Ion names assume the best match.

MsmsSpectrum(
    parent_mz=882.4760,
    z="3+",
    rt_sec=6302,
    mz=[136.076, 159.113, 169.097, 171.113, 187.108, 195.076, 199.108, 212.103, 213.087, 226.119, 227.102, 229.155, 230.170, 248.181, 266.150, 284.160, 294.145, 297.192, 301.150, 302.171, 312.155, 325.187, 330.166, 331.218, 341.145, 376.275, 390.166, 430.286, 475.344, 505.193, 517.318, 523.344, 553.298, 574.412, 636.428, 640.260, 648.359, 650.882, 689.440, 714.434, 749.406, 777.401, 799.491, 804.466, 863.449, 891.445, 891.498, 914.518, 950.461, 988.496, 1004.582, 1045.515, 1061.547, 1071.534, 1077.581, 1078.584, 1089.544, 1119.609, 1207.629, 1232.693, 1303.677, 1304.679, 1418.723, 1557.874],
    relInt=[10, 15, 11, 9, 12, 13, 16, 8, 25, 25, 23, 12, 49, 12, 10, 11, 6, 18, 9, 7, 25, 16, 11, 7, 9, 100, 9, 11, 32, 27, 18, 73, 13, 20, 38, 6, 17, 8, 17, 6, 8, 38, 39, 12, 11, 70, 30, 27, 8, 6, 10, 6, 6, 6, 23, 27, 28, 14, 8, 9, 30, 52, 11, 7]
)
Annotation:
- 226.119: int. PAG
- 230.170: tag ion
- 325.187: int. PAGV
- 331.218: b1
- 341.145: int. ENP
- 376.275: y1
- 430.286: b2
- 475.344: y2
- 517.318: b3
- 553.298: int. PAGVID
- 574.412: y3
- 648.359: b4
- 689.440: y4
- 749.406: a5
- 777.401: b5
- 804.466: y5
- 863.449: a6
- 891.445: b6
- 891.498: y6
- 988.496: b7
- 1004.582: y7
- 1061.547: a8
- 1071.534: b8-H2O
- 1089.544: b8
- 1119.609: y8
- 1232.693: y9
Interpretation: [TMT6plex]-TVSMENPTPAGVIDISDDVVK[TMT6plex]
Probability correct: 99%
PTMs: a TMT 6/10/11-plex tag on the N-terminus and a TMT 6/10/11-plex tag on K21; Formula: C109[13C]8H195N25[15N]2O39S; Monoisotopic mass: 2644.4035 Da; Error: +1.0 ppm; Intensity explained: 47%; Cleavages seen: 17 of 20; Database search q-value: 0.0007; Taxon: Drosophila melanogaster; Measured neutral mass: 2644.406 Da

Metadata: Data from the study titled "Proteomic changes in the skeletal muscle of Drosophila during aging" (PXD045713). Source species: Drosophila melanogaster. Sample conditions: run type: fraction series; strain: w1118; material: thorax (skeletal muscle), male; mixed conditions: age 1 week and 8 weeks; fraction: 12. The proteins were cleaved with trypsin. The peptide ions were fragmented by HCD; the mass spectrometer was Orbitrap Fusion.